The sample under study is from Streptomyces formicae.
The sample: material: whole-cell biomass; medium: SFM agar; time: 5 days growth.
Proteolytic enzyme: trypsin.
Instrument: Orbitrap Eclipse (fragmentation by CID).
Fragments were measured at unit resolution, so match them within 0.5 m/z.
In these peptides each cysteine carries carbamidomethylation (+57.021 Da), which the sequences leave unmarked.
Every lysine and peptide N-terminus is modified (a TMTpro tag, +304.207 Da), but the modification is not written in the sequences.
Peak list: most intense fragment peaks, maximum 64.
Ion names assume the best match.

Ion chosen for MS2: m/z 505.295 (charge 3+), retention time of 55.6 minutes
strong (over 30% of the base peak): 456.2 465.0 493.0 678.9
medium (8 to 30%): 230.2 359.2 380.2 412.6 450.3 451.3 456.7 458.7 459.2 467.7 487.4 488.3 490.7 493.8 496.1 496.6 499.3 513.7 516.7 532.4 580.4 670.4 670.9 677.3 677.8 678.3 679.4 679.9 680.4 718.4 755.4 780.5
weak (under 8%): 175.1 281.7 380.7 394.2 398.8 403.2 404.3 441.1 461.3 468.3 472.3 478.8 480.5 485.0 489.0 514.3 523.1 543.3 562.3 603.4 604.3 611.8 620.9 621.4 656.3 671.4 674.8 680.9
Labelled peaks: 451.3 is y(1)+ | 580.4 is y(2)+ | 398.8 is y(4)++ | 456.2 is y(5)++ | 718.4 is b(4)+ | 403.2 is b(5)++ | 467.7 is b(6)++ | 532.4 is b(7)++ | 562.3 is y(2)-H2O+ | 487.4 is b(2)-H2O+
What it could be:
1. LSVNSEEK, 0.95
Mods: only the fixed ones; Backbone bonds with an ion: 5 of 7; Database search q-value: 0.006; Protein match: Putative secreted protein (KY5_2415, A0A291Q7G2); Location: 198-205; Protein's organism: Streptomyces formicae; Precursor neutral mass: 1512.863 Da; Order taken from the database: L1-V3